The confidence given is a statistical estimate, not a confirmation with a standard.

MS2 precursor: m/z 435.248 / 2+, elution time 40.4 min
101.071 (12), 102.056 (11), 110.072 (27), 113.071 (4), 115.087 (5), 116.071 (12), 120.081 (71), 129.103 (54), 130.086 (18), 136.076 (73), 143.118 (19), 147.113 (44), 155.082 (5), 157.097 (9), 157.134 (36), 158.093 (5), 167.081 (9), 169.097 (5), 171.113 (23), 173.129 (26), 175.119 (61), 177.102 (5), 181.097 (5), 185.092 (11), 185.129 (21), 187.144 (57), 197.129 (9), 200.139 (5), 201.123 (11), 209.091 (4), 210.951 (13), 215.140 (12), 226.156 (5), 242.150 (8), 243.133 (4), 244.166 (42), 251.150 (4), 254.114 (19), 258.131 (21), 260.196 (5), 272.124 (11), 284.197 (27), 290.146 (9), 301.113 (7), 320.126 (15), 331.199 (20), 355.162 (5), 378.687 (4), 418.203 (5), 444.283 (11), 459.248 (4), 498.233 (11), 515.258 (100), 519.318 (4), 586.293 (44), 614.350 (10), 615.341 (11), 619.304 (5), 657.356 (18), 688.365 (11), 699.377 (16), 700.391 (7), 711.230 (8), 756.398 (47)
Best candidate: LGLAPQDR
Conf.: confident, 99%
Also possible: none
Modified residues: none; Molecular formula: C37H64N12O12; Calculated monoisotopic mass: 868.4767 Da; Cleavages seen: 7 of 7; Order taken from the database: none
Annotation:
  175.119 y1+
  290.146 y2+
  418.203 y3+
  515.258 y4+
  258.131 y4++
  586.293 y5+
  699.377 y6+
  756.398 y7+
  171.113 b2+
  284.197 b3+
  158.093 y1-NH3+
  498.233 y4-NH3+
  143.118 a2+
  242.150 GLA internal
  101.071 imm. Q

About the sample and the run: The protease used was trypsin. Spectra were recorded on Q Exactive HF using HCD fragmentation.